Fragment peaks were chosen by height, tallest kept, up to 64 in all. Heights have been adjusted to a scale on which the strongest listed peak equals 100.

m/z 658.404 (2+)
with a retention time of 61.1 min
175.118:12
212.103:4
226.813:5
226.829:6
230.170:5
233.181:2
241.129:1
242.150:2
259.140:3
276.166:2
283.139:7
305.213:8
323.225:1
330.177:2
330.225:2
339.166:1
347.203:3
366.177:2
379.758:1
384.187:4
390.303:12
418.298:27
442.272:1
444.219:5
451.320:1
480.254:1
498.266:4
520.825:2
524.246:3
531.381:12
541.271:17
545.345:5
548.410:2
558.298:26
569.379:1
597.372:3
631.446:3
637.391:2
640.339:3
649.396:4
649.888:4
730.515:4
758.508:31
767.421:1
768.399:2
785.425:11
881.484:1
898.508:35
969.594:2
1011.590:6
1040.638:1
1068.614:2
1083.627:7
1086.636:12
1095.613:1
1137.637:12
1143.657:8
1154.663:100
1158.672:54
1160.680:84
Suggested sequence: [TMTpro]-ILQVPNATR
Est. probability: 99%
Molecular formula: C52[13C]7H103N15[15N]2O16
Share of listed intensity explained: 41%
Cleavages seen: 6 of 8
Order taken from the database: Q3-V4, P5-N6
Marked peaks: 175.118 y1, 259.140 y2-NH3, 276.166 y2, 283.139 internal PNA, 305.213 whole tag, 330.177 y3-NH3, 347.203 y3, 384.187 internal PNAT, 390.303 a1, 418.298 b1, 444.219 y4-NH3, 531.381 b2, 541.271 y5-NH3, 558.298 y5, 631.446 a3, 640.339 y6-NH3, 649.396 p-H2O++, 649.888 p-NH3++, 730.515 a4, 758.508 b4, 767.421 y7-H2O, 768.399 y7-NH3, 785.425 y7, 881.484 y8-NH3, 898.508 y8, 969.594 b6, 1040.638 b7

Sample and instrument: The protease used was trypsin. Instrument used: Orbitrap Fusion Lumos.